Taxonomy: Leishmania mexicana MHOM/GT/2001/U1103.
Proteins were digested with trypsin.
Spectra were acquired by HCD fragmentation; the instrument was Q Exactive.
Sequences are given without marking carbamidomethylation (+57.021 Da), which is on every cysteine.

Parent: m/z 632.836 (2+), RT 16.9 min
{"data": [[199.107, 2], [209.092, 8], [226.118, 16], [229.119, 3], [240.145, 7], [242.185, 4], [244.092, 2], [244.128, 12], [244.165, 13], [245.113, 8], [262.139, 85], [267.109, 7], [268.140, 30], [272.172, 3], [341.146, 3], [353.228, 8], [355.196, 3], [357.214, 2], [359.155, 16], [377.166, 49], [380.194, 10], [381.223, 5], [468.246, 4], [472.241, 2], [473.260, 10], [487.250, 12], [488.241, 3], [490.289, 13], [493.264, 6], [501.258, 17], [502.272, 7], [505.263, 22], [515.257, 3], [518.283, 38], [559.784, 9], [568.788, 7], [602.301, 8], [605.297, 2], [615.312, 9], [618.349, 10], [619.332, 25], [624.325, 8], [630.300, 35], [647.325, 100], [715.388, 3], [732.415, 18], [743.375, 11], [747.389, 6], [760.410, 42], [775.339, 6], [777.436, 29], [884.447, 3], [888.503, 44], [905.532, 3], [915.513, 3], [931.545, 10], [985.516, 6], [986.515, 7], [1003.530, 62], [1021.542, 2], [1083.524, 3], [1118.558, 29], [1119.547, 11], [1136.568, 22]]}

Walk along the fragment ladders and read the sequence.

A precursor at m/z 632.836 with charge 2+ means a neutral mass of 1263.657 Da.

y series from the C-terminal end, starting value H2O + H+ (19.018):
y2 262.139: +243.121 = a gap that may be D + K, or R + S (this step gives no order)
y3 377.166: +115.027 = D
y4 505.263: +128.097 = K
y5 618.349: +113.086 = L/I
y6 747.389: +129.040 = E
y7 884.447: +137.058 = H
Remaining mass between the last y ion and MH+: 380.22 = a gap that this step does not resolve

In the b series, reading runs from the N-terminus and begins at a proton (1.007):
b(n) 268.140: +267.133 = a gap that this step does not resolve
b(n) 381.223: +113.083 = L/I
b(n) 518.283: +137.060 = H
b(n) 647.325: +129.042 = E
b(n) 760.410: +113.085 = L/I
b(n) 888.503: +128.093 = K
b(n) 1003.530: +115.027 = D
b(n) 1118.558: +115.028 = D
Last b -> MH+ - H2O (whole peptide): 128.10 = K

That gives <267.133>LHELKDDK; these steps do not settle the rest. Leu and Ile weigh the same, so both are written L.

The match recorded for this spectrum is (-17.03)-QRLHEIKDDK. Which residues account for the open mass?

The gap of 267.133 is (-17.03)-QR, calculated 267.133.
Calculated mass 1263.657 Da; observed 1263.657 Da.

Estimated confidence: high, 99%
Peak labels: 647.33 b5, 262.14 y2, 1003.53 b8, 377.17 y3, 888.50 b7, 760.41 b6, 518.28 b4, 630.30 b5-17, 268.14 b2, 1118.56 b9, 619.33 a5, 505.26 y4, 732.42 a6, 501.26 b4-17, 359.16 y3-18, 490.29 a4, 244.13 y2-18, 487.25 y4-18, 618.35 y5, 380.19 internal LHE, 559.78 b9^2+, 353.23 a3, 624.33 p-17^2+, 245.11 y2-17, 986.52 b8-18 M+1, 267.11 internal HE, 240.15 a2, 502.27 b8^2+, 985.52 b8-18, 747.39 y6, 493.26 b8-18^2+, 381.22 b3, 242.19 internal IK, 884.45 y7, 472.24 internal IKDD, 357.21 internal IKD